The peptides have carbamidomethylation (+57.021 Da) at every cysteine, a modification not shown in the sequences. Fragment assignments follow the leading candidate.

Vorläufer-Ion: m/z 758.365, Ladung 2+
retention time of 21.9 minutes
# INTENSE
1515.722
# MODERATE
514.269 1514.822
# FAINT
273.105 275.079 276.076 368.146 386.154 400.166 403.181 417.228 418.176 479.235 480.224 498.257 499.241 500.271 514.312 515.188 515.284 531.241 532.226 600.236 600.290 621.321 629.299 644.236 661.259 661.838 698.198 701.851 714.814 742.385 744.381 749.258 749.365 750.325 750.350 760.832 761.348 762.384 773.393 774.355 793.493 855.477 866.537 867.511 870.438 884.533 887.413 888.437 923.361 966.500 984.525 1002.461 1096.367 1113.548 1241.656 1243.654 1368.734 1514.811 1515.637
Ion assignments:
417.228,y3
514.269,y4
629.299,y5
742.385,y6
855.477,y7
984.525,y8
1113.548,y9
1241.656,y10
621.321,y10++
275.079,b2
403.181,b3
532.226,b4
661.259,b5
774.355,b6
887.413,b7
1002.461,b8
966.500,y8-H2O
386.154,b3-NH3
515.188,b4-NH3
644.236,b5-NH3
749.365,prec-H2O++
1515.722,prec
400.166,int(CKE-H2O)
418.176,int(CKE)
500.271,int(KEEI)
Putative peptide: NCKEEILDPQNR (firm, 99%)
Molecular formula: C61H102N20O23S
Calculated monoisotopic mass: 1514.7147 Da
Share of listed intensity explained: 69%
Bonds covered: 8 of 11
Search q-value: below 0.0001
Source protein: Carbamoyltransferase (Fjoh_3910, A5FCZ2)
Location: 111-122
Measured neutral mass: 1514.715 Da
Order taken from the database: N1-C2, Q10-R12

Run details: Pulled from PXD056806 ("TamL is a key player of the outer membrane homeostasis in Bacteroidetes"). Species of origin: Flavobacterium johnsoniae. Recorded for this sample: medium: CYE medium. The sample was digested using trypsin. Data were collected on timsTOF Pro.